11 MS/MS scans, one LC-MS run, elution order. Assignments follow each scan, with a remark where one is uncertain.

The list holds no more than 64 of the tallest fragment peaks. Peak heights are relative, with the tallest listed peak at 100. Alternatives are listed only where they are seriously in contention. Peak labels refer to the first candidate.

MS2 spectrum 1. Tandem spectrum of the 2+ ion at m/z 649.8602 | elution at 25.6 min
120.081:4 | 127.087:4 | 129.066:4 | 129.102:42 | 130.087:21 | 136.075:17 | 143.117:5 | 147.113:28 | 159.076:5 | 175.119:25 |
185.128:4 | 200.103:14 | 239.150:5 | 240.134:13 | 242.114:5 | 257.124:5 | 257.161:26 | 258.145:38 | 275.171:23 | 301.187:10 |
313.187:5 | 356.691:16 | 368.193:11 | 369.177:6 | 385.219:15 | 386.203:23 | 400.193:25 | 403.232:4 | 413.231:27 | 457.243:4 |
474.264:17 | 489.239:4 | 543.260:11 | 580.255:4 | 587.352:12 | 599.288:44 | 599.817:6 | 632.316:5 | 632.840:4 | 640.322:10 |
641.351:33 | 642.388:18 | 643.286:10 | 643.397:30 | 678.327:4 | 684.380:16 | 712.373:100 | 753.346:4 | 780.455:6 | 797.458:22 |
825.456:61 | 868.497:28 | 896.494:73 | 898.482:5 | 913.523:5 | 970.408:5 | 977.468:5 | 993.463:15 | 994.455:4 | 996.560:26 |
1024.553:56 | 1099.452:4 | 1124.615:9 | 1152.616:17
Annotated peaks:
| m/z | ion |
|---|---|
| 147.11 | y1 +K |
| 275.17 | y2 +Q |
| 403.23 | y3 +Q |
| 474.26 | y4 +A |
| 587.35 | y5 +L |
| 400.19 | b3 +(+57.02)-RAD |
| 599.29 | b6 +AGA |
| 712.37 | b7 +I |
| 356.69 | b7^2+ |
| 825.46 | b8 +L |
| 413.23 | b8^2+ |
| 896.49 | b9 +A |
| 1024.55 | b10 +Q |
| 1152.62 | b11 +Q |
| 129.10 | y1-H2O |
| 130.09 | y1-NH3 |
| 257.16 | y2-H2O |
| 258.15 | y2-NH3 |
| 385.22 | y3-H2O |
| 386.20 | y3-NH3 |
| 457.24 | y4-NH3 |
| 684.38 | a7 |
| 797.46 | a8 |
| 868.50 | a9 |
| 996.56 | a10 |
| 1124.62 | a11 |
| 641.35 | precursor-NH3^2+ |
| 129.07 | int. AG |
| 185.13 | int. AI |
| 200.10 | int. AQ |
| 257.12 | int. QQ |
| 313.19 | int. LAQ |
Candidates:
1) (+57.02)-RADAGAILAQQK, low
2) RAD(+57.02)AGAILAQQK, very low

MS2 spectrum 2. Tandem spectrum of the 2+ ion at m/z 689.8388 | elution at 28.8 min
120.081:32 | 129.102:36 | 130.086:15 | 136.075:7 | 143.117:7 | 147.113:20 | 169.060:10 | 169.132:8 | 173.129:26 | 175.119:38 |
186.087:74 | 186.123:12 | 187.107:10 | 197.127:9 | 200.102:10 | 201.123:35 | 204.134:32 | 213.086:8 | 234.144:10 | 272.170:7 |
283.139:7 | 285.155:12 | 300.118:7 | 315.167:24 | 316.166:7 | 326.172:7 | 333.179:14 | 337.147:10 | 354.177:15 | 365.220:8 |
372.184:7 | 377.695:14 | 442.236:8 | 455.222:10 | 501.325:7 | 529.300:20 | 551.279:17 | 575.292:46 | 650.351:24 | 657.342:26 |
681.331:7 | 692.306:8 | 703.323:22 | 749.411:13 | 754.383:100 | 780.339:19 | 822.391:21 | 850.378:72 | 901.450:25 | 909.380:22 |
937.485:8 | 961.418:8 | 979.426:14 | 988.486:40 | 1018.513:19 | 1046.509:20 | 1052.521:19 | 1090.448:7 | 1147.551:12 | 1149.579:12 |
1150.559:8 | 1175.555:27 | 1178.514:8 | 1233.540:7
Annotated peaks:
| m/z | ion |
|---|---|
| 147.11 | y1 +K |
| 204.13 | y2 +G |
| 333.18 | y3 +E |
| 529.30 | y5 +PV |
| 442.24 | b3 +(+57.02)-RVE |
| 703.32 | b5 +TC(+57.02) |
| 850.38 | b6 +F |
| 1046.51 | b8 +PV |
| 1175.56 | b9 +E |
| 129.10 | y1-H2O |
| 130.09 | y1-NH3 |
| 186.12 | y2-H2O |
| 187.11 | y2-NH3 |
| 315.17 | y3-H2O |
| 1147.55 | y10-H2O |
| 822.39 | a6 |
| 1018.51 | a8 |
| 681.33 | precursor-NH3^2+ |
| 326.17 | int. PVE |
| 120.08 | Imm-F |
Candidates:
1) (+57.02)-RVETC(+57.02)FPVEGK, low
2) RVE(+57.02)TC(+57.02)FPVEGK, very low

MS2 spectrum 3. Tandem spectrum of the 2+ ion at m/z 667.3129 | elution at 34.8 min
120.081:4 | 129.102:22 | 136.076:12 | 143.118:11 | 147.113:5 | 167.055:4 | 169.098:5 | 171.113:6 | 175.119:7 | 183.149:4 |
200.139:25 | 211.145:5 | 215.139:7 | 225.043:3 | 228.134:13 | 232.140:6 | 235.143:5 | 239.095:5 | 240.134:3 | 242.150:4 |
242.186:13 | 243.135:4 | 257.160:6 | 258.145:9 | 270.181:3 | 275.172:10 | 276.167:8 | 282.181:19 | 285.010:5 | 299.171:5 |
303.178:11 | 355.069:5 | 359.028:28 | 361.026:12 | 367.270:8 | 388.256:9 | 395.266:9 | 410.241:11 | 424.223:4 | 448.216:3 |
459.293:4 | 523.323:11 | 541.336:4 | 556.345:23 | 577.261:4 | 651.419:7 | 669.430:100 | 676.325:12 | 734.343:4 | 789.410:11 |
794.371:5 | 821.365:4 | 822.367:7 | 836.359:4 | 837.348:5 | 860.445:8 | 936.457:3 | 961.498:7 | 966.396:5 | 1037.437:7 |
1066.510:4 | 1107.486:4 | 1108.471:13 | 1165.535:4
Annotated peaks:
| m/z | ion |
|---|---|
| 175.12 | y1 +R |
| 276.17 | y2 +T |
| 821.37 | y7 |
| 171.11 | b2 +VA |
| 143.12 | a2 |
| 257.16 | a3 |
Candidates:
1) VANDLSLDDDTR, moderate

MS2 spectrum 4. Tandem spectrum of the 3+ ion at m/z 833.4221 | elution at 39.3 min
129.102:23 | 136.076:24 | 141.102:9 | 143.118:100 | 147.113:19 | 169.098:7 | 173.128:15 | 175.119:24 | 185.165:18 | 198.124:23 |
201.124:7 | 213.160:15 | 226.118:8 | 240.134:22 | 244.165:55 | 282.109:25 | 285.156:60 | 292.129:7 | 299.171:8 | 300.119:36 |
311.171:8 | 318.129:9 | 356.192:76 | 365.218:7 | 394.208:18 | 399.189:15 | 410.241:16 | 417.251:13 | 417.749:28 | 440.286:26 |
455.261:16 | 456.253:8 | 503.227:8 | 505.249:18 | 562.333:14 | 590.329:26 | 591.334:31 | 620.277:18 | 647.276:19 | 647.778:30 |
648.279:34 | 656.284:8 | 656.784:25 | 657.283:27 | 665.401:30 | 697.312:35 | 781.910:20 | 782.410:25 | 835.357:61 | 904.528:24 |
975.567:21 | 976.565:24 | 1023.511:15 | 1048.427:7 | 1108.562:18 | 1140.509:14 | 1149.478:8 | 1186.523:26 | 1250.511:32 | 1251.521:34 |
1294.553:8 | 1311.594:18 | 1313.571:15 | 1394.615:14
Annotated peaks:
| m/z | ion |
|---|---|
| 147.11 | y1 +K |
| 244.17 | y2 +P |
| 440.29 | y4 +PV |
| 665.40 | y7 +GPA |
| 417.25 | y9^2+ +PA |
| 904.53 | y10 +A |
| 975.57 | y11 +A |
| 299.17 | b3 +LNA |
| 656.28 | b14^2+ |
| 129.10 | y1-H2O |
| 1294.55 | b14-NH3 |
| 647.28 | b14-H2O^2+ |
| 647.78 | b14-NH3^2+ |
| 697.31 | b15-NH3^2+ |
| 226.12 | int. PAG |
| 240.13 | int. AAP |
| 285.16 | int. NAV |
| 311.17 | int. AAPA |
| 365.22 | int. PAPV |
| 394.21 | int. PAGPA |
| 648.28 | b14-NH3^2+ 13C |
| 976.57 | y11 13C |
Candidates:
1) LNAVSSGGNHGDDSVLAAPAGPAPVPK, high
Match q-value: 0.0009

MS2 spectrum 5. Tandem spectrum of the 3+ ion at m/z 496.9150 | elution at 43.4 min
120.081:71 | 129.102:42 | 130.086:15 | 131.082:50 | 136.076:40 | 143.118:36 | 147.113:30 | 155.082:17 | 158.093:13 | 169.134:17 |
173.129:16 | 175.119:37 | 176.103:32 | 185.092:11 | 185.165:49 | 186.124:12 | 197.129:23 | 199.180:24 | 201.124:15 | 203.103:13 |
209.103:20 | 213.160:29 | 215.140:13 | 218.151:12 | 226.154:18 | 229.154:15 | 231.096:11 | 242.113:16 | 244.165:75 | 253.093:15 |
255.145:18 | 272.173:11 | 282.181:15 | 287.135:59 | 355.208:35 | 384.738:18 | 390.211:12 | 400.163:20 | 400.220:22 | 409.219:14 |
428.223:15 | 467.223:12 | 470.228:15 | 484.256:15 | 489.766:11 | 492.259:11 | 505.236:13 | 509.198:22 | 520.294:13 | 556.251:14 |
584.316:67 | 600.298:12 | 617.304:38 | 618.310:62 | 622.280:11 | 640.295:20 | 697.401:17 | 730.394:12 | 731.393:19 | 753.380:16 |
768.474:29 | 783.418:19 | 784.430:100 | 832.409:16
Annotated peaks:
| m/z | ion |
|---|---|
| 147.11 | y1 +K |
| 218.15 | y2 +A |
| 355.21 | y3 +H |
| 470.23 | y4 +D |
| 617.30 | y5 +F |
| 730.39 | y6 +I |
| 287.14 | b2 +(+57.02)-TQ |
| 400.22 | b3 +L |
| 129.10 | y1-H2O |
| 130.09 | y1-NH3 |
| 201.12 | y2-NH3 |
| 131.08 | a1 |
| 400.16 | int. FDH |
| 120.08 | Imm-F |
Candidates:
1) (+57.02)-TQLTEEIFDHAK, moderate

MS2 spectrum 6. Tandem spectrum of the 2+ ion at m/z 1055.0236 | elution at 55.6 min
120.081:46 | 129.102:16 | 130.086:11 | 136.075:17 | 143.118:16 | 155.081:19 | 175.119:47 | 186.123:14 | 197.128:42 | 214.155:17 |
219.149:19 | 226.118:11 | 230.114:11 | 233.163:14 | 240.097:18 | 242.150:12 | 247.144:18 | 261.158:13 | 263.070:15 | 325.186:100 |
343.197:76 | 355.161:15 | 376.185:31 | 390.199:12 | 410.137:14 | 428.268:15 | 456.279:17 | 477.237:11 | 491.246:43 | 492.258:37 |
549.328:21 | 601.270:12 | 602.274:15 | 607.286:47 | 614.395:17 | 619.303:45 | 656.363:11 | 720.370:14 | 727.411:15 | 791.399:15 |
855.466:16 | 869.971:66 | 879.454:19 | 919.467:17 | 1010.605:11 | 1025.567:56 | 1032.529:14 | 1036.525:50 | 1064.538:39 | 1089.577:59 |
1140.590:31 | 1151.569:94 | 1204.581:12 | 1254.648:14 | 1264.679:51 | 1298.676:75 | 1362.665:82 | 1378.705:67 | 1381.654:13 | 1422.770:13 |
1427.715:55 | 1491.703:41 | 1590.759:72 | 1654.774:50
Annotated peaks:
| m/z | ion |
|---|---|
| 390.20 | y3 +NEK |
| 491.25 | y4 +T |
| 619.30 | y5 +Q |
| 879.45 | y7 +FL |
| 1064.54 | y9 +GQ |
| 1151.57 | y10 +S |
| 1378.71 | y12 +NI |
| 247.14 | b2 +VF |
| 129.10 | y1-H2O |
| 130.09 | y1-NH3 |
| 602.27 | y5-NH3 |
| 601.27 | b6-NH3 |
| 219.15 | a2 |
| 325.19 | int. LQT-H2O |
| 343.20 | int. LQT |
| 120.08 | Imm-F |
Candidates:
1) VFAENGINISGQFLQTNEK, high
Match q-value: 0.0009

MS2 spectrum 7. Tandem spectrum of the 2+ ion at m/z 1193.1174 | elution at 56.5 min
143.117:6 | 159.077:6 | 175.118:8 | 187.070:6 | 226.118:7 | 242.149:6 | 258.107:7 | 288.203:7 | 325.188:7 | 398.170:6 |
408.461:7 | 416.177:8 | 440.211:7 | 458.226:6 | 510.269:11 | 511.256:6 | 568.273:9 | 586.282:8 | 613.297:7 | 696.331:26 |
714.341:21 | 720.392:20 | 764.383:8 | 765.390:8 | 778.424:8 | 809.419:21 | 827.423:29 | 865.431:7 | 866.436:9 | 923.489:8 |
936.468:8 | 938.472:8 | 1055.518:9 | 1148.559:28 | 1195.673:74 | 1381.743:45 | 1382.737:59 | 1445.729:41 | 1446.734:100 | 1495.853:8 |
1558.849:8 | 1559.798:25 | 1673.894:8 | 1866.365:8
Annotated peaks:
| m/z | ion |
|---|---|
| 764.38 | y6 |
| 865.43 | y7 +T |
| 936.47 | y8 +A |
| 1445.73 | y13 |
| 458.23 | b5 |
| 586.28 | b6 +Q |
| 714.34 | b8 +GA |
| 827.42 | b9 +I |
| 440.21 | b5-H2O |
| 568.27 | b6-H2O |
| 696.33 | b8-H2O |
| 809.42 | b9-H2O |
| 923.49 | b10-NH3 |
| 143.12 | a2 |
| 242.15 | int. GAI |
| 416.18 | int. TGEQ |
| 510.27 | int. PQANV |
Candidates:
1) GLTGEQGAIIPQANVATLM(+15.99)LDEK, high
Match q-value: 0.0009

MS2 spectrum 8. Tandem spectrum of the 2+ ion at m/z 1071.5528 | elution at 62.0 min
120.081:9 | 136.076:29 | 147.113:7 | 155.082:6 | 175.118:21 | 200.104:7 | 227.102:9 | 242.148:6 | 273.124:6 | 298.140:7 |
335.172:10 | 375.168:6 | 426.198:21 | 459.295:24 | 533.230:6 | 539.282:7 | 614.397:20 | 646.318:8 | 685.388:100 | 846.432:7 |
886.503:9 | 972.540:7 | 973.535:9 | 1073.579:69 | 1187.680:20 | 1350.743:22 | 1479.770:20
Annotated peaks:
| m/z | ion |
|---|---|
| 147.11 | y1 +K |
| 459.30 | y4 +AQL |
| 685.39 | y6 +PE |
| 972.54 | y9 +SSL |
| 1073.58 | y10 +T |
| 200.10 | b3 +AAG |
| 646.32 | b7-H2O |
| 227.10 | int. PE |
| 242.15 | int. QL |
| 298.14 | int. PEA |
| 426.20 | int. PEAQ |
| 539.28 | int. PEAQL |
| 136.08 | Imm-Y |
Candidates:
1) AAGYTSIEYITSSLPEAQLK, high
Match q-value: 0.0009

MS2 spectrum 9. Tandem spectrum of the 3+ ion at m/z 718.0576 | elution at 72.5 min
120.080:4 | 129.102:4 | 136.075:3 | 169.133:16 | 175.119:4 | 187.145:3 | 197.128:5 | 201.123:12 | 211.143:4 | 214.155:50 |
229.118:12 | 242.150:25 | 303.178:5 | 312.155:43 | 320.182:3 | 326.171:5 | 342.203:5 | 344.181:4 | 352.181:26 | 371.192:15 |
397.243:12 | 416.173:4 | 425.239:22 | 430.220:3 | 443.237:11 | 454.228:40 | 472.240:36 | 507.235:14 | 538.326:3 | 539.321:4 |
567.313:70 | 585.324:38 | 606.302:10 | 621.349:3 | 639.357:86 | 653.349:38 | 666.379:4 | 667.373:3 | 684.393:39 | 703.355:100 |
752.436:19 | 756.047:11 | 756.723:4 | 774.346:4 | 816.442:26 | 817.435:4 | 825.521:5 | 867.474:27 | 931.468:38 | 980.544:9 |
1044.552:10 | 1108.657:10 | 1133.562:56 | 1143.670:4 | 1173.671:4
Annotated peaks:
| m/z | ion |
|---|---|
| 175.12 | y1 +R |
| 303.18 | y2 +Q |
| 507.24 | y4 +GM(+15.99) |
| 606.30 | y5 +V |
| 703.36 | y6 +P |
| 352.18 | y6^2+ |
| 816.44 | y7 +L |
| 931.47 | y8 +D |
| 1044.55 | y9 +I |
| 242.15 | b2 +(+57.02)-AL |
| 371.19 | b3 +E |
| 472.24 | b4 +T |
| 585.32 | b5 +L |
| 684.39 | b6 +V |
| 443.24 | y4-CH4SO |
| 639.36 | y6-CH4SO |
| 320.18 | y6-CH4SO^2+ |
| 752.44 | y7-CH4SO |
| 454.23 | b4-H2O |
| 567.31 | b5-H2O |
| 666.38 | b6-H2O |
| 214.16 | a2 |
| 169.13 | int. VP-CO |
| 197.13 | int. VP |
| 201.12 | int. DI-CO |
| 211.14 | int. LP |
| 229.12 | int. DI |
| 312.16 | int. PVD |
| 326.17 | int. DLP |
| 342.20 | int. DII |
| 344.18 | int. LET |
| 425.24 | int. PVDI |
| 538.33 | int. PVDII |
| 653.35 | int. PVDIID |
Candidates:
1) (+57.02)-ALETLVPVDIIDLPVGM(+15.99)QR, moderate

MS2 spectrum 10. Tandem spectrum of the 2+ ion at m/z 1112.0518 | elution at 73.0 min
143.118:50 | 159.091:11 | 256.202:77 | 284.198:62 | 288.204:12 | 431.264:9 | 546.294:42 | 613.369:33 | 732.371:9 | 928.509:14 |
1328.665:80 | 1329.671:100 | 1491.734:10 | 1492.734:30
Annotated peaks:
| m/z | ion |
|---|---|
| 288.20 | y2 +LR |
| 613.37 | y5 +PVE |
| 928.51 | y8 +SVE |
| 1328.67 | y12 |
| 1491.73 | y13 +Y |
| 284.20 | b2 +(+57.02)-IL |
| 431.26 | b3 +F |
| 546.29 | b4 +D |
| 732.37 | b5 +W |
| 143.12 | a1 |
| 256.20 | a2 |
| 159.09 | Imm-W |
| 1329.67 | y12 13C |
Candidates:
1) (+57.02)-ILFDWYPTSDSVEPVELR, low

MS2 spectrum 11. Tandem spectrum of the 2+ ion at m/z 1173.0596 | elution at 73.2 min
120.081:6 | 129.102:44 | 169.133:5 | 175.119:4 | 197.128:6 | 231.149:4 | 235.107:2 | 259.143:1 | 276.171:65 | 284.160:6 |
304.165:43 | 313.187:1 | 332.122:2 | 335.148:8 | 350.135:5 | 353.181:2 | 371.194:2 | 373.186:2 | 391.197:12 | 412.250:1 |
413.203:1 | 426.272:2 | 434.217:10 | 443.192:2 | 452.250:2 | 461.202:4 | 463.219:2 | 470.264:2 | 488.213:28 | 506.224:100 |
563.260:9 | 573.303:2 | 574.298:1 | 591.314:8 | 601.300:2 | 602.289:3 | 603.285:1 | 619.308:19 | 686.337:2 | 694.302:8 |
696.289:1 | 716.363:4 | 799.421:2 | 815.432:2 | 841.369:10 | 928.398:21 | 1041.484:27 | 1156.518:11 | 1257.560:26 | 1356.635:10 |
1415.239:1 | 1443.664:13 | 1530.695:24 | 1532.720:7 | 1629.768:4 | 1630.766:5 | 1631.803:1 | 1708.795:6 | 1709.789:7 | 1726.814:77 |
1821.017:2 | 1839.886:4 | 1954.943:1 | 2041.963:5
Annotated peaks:
| m/z | ion |
|---|---|
| 175.12 | y1 +R |
| 335.15 | y2 +C(+57.02) |
| 434.22 | y3 +V |
| 563.26 | y4 +E |
| 694.30 | y5 +M |
| 841.37 | y6 +F |
| 928.40 | y7 +S |
| 1041.48 | y8 +L |
| 1156.52 | y9 +D |
| 1257.56 | y10 +T |
| 1356.64 | y11 +V |
| 1443.66 | y12 +S |
| 1530.70 | y13 +S |
| 1629.77 | y14 +V |
| 1726.81 | y15 +P |
| 1839.89 | y16 +L |
| 1954.94 | y17 +D |
| 2041.96 | y18 +S |
| 304.17 | b2 +(+57.02)-VF |
| 391.20 | b3 +S |
| 506.22 | b4 +D |
| 619.31 | b5 +L |
| 716.36 | b6 +P |
| 815.43 | b7 +V |
| 1708.80 | y15-H2O |
| 1709.79 | y15-NH3 |
| 373.19 | b3-H2O |
| 488.21 | b4-H2O |
| 601.30 | b5-H2O |
| 129.10 | a1 |
| 276.17 | a2 |
| 591.31 | a5 |
| 169.13 | int. PV-CO |
| 197.13 | int. PV |
| 235.11 | int. FS |
| 284.16 | int. PVS |
| 332.12 | int. FSD-H2O |
| 350.14 | int. FSD |
| 371.19 | int. PVSS |
| 413.20 | int. SDLP |
| 463.22 | int. FSDL |
| 470.26 | int. PVSSV |
| 120.08 | Imm-F |
| 1630.77 | y14 13C |
Candidates:
1) (+57.02)-VFSDLPVSSVTDLSFMEVC(+57.02)R, moderate

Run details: Digestion enzyme: trypsin. Instrument and fragmentation method: Q Exactive Plus, HCD.